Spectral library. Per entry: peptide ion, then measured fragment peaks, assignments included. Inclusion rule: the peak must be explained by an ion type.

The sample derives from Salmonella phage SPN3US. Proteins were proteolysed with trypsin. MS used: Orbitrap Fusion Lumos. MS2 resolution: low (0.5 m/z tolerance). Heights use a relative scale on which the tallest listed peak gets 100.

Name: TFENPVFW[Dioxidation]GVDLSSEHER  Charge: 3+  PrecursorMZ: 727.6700
120.12 22 imm. F
175.12 13 y1
221.19 100 a2 or y3 2+
231.18 5 b2-H2O
249.16 34 b2
304.19 7 y2
378.20 9 b3
423.24 7 y3-H2O
429.20 4 y7 2+
441.25 14 y3
570.23 7 y4
657.31 12 y5
744.30 23 y6
745.32 11 y6 isotope
747.57 19 y12 2+
836.60 11 y14-H2O 2+
845.67 41 y14 2+
857.46 17 y7
858.37 7 y7 isotope
902.57 4 y15 2+
972.43 30 y8
973.36 18 y8 isotope
1128.46 10 y10
Estimated confidence: 90%